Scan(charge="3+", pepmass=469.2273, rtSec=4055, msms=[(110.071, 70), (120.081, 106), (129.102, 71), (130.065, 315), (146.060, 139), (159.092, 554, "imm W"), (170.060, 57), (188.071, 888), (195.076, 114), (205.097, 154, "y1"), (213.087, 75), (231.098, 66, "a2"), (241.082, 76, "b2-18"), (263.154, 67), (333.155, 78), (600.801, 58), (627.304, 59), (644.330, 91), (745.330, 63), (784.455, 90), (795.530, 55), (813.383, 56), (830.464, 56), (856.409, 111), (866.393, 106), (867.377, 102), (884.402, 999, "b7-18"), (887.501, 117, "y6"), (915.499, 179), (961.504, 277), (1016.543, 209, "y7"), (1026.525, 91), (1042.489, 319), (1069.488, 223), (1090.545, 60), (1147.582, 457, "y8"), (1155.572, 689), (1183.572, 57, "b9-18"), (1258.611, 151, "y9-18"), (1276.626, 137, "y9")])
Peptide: EEMERARWLW
Reliability: very strong
Calculated monoisotopic mass: 1404.6609 Da; Cleavages seen: 5 of 9; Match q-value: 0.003; Source protein: KAT8 regulatory NSL complex subunit 1 (KANSL1, Q7Z3B3); Position in protein: 925-934; Precursor neutral mass: 1404.660 Da

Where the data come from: Organism(s): Homo sapiens. Conditions of this sample: material: lung tumor tissue; clinical group: non-small cell lung carcinoma; extract: MHC class I immunoprecipitation (W6/32), eluted peptides. Enzyme: none (no digestion step). These spectra were measured on orbitrap.